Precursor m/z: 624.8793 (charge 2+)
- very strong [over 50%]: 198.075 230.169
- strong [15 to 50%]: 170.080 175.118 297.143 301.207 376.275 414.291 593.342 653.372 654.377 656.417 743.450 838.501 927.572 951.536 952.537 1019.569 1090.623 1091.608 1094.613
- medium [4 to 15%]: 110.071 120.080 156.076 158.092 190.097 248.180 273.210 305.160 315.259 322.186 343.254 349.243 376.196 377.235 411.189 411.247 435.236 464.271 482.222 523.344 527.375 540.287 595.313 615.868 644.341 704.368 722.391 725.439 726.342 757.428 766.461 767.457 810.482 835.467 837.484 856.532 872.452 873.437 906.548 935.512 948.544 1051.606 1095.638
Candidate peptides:
  (tmt)-AILESIAFR, probability 0.99
PTMs: a TMT 6/10/11-plex tag on the N-terminus | Monoisotopic mass: 1247.7441 Da | Precursor mass error: -0.0 ppm | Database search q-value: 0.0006 | Precursor neutral mass: 1247.744 Da
Identified fragments: 120.080 (F immonium) | 158.092 (y1-17) | 175.118 (y1) | 230.169 (intact tag) | 273.210 (a1) | 301.207 (b1) | 305.160 (y2-17) | 322.186 (y2) | 376.196 (y3-17) | 414.291 (b2) | 527.375 (b3) | 593.342 (y5) | 615.868 (parent-18(2+)) | 656.417 (b4) | 704.368 (y6-18) | 725.439 (b5-18) | 743.450 (b5) | 835.467 (y7) | 856.532 (b6) | 927.572 (b7) | 948.544 (y8)

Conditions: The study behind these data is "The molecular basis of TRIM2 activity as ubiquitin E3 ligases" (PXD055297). Species listed for the study: Homo sapiens and Mus musculus. Sample conditions: method: TMT isobaric labelling, high pH reversed-phase fractionation, nanoLC-MS/MS DDA; fraction: fraction 7. Digestion was done with trypsin. The data were collected using HCD fragmentation.